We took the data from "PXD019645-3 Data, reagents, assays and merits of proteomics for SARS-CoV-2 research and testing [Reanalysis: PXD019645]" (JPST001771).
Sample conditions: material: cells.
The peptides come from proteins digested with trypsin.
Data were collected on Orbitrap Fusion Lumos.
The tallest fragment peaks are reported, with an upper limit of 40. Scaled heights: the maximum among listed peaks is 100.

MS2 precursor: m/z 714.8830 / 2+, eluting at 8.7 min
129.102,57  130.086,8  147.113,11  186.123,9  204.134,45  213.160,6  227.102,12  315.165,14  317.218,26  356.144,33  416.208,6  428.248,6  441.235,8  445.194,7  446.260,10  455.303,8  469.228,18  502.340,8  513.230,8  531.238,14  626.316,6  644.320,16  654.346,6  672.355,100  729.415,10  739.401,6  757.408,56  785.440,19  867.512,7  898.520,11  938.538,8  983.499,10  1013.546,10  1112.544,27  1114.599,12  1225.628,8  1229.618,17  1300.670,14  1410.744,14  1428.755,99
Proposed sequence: KADTDLLPEEIGK
ID confidence: 99%
Also possible: none in contention
Precursor mass error: +0.5 ppm
Explained intensity: 92%
Precursor neutral mass: 1427.751 Da
Order not shown by the fragments: P8-E9
Assigned peaks:
- 672.355: y6
- 1428.755: prec
- 129.102: y1-H2O
- 757.408: b7
- 204.134: y2
- 356.144: internal-PEE
- 1112.544: b10
- 317.218: y3
- 785.440: y7
- 469.228: internal-LPEE
- 1229.618: y11
- 644.320: b6
- 531.238: b5
- 1300.670: y12
- 315.165: b3
- 227.102: internal-PE
- 1114.599: y10
- 147.113: y1
- 898.520: y8
- 729.415: a7
- 983.499: b9
- 446.260: y4
- 1013.546: y9
- 186.123: y2-H2O
- 130.086: y1-NH3
- 1225.628: b11
- 513.230: b5-H2O
- 445.194: internal-DTDL
- 428.248: y4-H2O
- 739.401: b7-H2O
- 626.316: b6-H2O
- 654.346: y6-H2O
- 416.208: b4